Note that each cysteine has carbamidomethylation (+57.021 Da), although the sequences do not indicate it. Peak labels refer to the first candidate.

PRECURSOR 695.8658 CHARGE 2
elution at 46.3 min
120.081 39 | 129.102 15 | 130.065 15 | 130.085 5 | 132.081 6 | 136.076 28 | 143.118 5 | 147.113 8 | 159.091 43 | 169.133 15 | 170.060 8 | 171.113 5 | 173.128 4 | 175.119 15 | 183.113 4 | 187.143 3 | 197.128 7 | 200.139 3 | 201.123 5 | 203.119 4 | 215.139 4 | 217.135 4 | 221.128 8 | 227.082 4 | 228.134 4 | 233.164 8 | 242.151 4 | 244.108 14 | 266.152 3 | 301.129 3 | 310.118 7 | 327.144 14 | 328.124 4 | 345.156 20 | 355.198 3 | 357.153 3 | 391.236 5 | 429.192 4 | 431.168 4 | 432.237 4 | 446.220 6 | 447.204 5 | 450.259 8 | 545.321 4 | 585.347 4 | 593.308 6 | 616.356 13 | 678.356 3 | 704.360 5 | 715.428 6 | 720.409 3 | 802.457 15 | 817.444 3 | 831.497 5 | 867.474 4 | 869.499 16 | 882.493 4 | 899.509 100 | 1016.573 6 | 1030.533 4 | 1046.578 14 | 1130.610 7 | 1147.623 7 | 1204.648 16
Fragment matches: 120.081 [imm. F]; 143.118 [int. VA-CO]; 159.091 [imm. W]; 171.113 [int. VA]; 175.119 [y1]; 244.108 [b2]; 327.144 [b3-H2O]; 345.156 [b3]; 355.198 [int. PSVA]; 432.237 [y3]; 450.259 [y8^2]; 545.321 [y4]; 616.356 [y5]; 715.428 [y6]; 802.457 [y7]; 899.509 [y8]; 1030.533 [b10]; 1046.578 [y9]; 1147.623 [y10]; 1204.648 [y11]
Interpretation: WGTFPSVALAWR
Assignment confidence: 99%
Intensity explained: 56%; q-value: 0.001

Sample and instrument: Enzyme: trypsin. Acquisition: HCD on Q Exactive HF.